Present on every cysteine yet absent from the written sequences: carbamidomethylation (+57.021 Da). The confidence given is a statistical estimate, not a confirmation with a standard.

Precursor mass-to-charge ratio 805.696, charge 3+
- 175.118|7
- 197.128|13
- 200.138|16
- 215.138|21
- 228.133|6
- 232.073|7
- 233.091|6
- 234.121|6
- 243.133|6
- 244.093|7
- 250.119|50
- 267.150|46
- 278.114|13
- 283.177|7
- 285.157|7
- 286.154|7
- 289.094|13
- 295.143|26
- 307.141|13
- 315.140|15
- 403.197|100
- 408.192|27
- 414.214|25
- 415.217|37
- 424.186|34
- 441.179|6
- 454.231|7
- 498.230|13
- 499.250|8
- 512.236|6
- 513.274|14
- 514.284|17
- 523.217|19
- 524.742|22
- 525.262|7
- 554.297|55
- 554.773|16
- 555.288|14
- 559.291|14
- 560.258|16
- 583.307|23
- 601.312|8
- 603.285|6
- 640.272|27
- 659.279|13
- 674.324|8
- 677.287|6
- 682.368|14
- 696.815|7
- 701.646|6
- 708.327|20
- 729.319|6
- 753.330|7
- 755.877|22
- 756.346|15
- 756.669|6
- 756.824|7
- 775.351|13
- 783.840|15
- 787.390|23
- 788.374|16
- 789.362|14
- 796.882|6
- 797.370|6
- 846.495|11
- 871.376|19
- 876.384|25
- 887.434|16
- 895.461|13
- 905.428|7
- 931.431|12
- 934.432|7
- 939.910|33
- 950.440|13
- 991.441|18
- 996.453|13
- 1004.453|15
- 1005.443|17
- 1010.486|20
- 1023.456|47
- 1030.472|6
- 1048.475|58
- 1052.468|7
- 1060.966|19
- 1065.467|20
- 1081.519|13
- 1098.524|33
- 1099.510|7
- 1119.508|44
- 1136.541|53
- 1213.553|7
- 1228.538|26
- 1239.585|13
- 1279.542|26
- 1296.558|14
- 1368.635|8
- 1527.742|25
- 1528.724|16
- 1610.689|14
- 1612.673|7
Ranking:
#1 FFELHDSFICAGGEPGKDTCK: 99%
Modifications: only the fixed ones
Calculated mass: 2414.0671 Da
Bond coverage: 18 of 20
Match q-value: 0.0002
Protein: Phenoloxidase-activating factor 2 (PSYICH_LOCUS8850, A0A9P0GAW6)
Location: 327-347
What each peak is:
m/z 403.197: y7 2+
m/z 1048.475: y10
m/z 1136.541: b9
m/z 1023.456: b8
m/z 267.150: a2
m/z 1119.508: y11
m/z 424.186: b3
m/z 939.910: y17 2+
m/z 640.272: y12 2+
m/z 408.192: y3
m/z 1279.542: y12
m/z 295.143: b2
m/z 876.384: b7
m/z 787.390: y7-H2O
m/z 524.742: y10 2+
m/z 215.138: internal-EL-CO
m/z 708.327: y6
m/z 1060.966: y19 2+
m/z 523.217: y4
m/z 871.376: y16 2+
m/z 991.441: y9
m/z 1005.443: b8-H2O
m/z 560.258: y11 2+
m/z 788.374: y7-NH3
m/z 1004.453: b18 2+
m/z 1610.689: b14
m/z 789.362: b6
m/z 1296.558: b10
m/z 289.094: internal-CAG
m/z 307.141: y2
m/z 996.453: y18 2+
m/z 659.279: internal-PGKDTC
m/z 499.250: internal-PGKDT
m/z 674.324: b5
m/z 232.073: internal-CA
m/z 244.093: internal-GGE
m/z 696.815: y13 2+
m/z 1052.468: y19-NH3 2+
m/z 283.177: internal-PGK
m/z 934.432: y8
m/z 1030.472: y10-H2O
m/z 243.133: internal-EL
m/z 756.669: y20 3+
m/z 512.236: b8 2+

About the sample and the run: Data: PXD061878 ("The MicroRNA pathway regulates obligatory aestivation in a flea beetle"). The material is from Psylliodes chrysocephalus. The protein sample was treated with trypsin for digestion. Fragmentation was carried out by HCD, with Q Exactive as the instrument.